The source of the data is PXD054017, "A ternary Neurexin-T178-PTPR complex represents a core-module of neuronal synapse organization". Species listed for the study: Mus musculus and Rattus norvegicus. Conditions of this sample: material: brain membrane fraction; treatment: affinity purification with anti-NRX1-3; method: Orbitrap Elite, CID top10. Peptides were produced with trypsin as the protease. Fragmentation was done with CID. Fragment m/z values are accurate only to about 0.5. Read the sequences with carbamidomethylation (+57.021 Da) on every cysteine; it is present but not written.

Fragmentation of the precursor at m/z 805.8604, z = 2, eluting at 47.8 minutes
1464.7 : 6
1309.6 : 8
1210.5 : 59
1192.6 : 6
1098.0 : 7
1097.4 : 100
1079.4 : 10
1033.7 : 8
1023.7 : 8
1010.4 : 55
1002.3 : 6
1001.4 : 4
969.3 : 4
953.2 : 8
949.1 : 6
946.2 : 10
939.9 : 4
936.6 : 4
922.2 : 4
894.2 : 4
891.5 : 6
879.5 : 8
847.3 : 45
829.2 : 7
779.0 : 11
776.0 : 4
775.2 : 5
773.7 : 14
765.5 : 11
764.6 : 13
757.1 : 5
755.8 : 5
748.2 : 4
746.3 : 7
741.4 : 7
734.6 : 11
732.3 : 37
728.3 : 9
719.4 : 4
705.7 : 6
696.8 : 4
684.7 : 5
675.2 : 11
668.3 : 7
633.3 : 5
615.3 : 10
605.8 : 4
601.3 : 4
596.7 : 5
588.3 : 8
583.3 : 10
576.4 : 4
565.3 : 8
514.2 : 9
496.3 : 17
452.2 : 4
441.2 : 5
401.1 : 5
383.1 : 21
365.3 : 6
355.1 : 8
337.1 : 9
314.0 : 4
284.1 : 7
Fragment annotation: 441.2: y3, 588.3: y4, 675.2: y5, 732.3: y6, 847.3: y7, 1010.4: y8, 1097.4: y9, 1210.5: y10, 605.8: y10++, 1309.6: y11, 741.4: y13++, 401.1: b4, 514.2: b5, 601.3: b6, 879.5: b8, 829.2: y7-H2O, 1079.4: y9-H2O, 1192.6: y10-H2O, 284.1: b3-H2O, 383.1: b4-H2O, 496.3: b5-H2O, 583.3: b6-H2O, 746.3: b7-H2O
Possible sequences:
* EATVLSYDGSM(+15.99)YMK | 65%
* EATVLSYDGSM(+15.99)FM(+15.99)K | 20%
The fragments do not clearly separate these candidates.